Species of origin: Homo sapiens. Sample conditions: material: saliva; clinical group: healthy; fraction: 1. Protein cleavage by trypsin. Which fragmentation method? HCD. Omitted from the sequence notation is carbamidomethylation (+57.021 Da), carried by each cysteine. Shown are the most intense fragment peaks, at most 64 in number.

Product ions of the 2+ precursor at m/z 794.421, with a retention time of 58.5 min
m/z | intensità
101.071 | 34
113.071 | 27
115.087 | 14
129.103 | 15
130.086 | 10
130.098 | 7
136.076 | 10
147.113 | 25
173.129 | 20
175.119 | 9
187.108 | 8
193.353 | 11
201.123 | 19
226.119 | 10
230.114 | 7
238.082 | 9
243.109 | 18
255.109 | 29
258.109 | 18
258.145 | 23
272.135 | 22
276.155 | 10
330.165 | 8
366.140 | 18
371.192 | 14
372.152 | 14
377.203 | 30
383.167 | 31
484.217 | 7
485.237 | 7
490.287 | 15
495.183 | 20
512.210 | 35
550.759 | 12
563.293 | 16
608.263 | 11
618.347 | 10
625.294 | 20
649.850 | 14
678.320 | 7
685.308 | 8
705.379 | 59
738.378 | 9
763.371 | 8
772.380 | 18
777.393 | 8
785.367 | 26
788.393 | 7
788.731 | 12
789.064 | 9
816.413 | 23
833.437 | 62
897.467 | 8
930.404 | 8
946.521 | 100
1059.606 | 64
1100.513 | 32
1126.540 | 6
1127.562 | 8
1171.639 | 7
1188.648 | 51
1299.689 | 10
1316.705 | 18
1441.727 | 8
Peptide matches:
1) R(+0.98)NQELLQSQLTEK [99%]
Chemical formula: C66H114N20O25
Explained intensity: 67%
Protein match: General vesicular transport factor p115 (USO1, O60763)
Protein positions: 744-756
Measured neutral mass: 1586.827 Da
Annotated peaks: 101.071 imm Q, 129.103 y1-H2O, 130.086 y1-NH3, 130.098 a1, 147.113 y1, 230.114 QE-CO internal, 243.109 NQ internal, 255.109 b2-NH3, 258.109 QE internal, 258.145 y2-H2O, 272.135 b2, 276.155 y2, 371.192 QEL internal, 372.152 NQE internal, 377.203 y3, 383.167 b3-NH3, 485.237 NQEL internal, 490.287 y4, 512.210 b4-NH3, 618.347 y5, 625.294 b5-NH3, 649.850 y11-H2O++, 705.379 y6, 738.378 b6-NH3, 816.413 y7-NH3, 833.437 y7, 946.521 y8, 1059.606 y9, 1188.648 y10, 1299.689 y11-NH3, 1316.705 y11, 1441.727 b12